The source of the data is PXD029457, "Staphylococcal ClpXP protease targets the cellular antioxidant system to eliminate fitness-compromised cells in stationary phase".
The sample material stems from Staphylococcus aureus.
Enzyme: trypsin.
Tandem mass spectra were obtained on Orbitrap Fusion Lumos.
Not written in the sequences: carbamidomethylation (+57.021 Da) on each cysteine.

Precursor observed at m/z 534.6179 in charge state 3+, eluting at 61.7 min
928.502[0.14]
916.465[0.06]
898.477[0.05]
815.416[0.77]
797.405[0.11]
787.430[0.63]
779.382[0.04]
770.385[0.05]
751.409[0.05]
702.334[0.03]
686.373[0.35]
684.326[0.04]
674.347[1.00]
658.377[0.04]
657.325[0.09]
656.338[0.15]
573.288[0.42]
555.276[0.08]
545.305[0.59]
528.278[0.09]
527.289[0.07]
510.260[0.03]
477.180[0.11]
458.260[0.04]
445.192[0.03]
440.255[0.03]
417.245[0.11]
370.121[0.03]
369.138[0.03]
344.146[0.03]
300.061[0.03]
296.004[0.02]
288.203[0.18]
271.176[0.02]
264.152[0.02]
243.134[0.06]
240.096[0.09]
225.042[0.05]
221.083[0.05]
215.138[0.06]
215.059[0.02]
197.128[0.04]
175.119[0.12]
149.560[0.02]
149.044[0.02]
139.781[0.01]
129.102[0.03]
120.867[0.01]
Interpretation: KTDLDLEIEQELR (99%)
Mods: none
Molecular formula: C68H116N18O26
Monoisotopic mass: 1600.8308 Da
Error: +0.7 ppm
Share of listed intensity explained: 85%
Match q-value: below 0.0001
Observed mass: 1600.832 Da
Order not shown by the fragments: K1-L4
Assigned peaks:
- y5, 674.347
- b7, 815.416
- y6, 787.430
- y4, 545.305
- b5, 573.288
- b6, 686.373
- y2, 288.203
- y5-H2O, 656.338
- b8, 928.502
- y1, 175.119
- y3, 417.245
- b7-H2O, 797.405
- y4-NH3, 528.278
- y5-NH3, 657.325
- b5-H2O, 555.276
- y4-H2O, 527.289
- int LE, 243.134
- int LE-CO, 215.138
- y7, 916.465
- a6, 658.377
- b4, 458.260
- int TDLD, 445.192
- int DLD, 344.146
- y2-NH3, 271.176
- y4-H2O²⁺, 264.152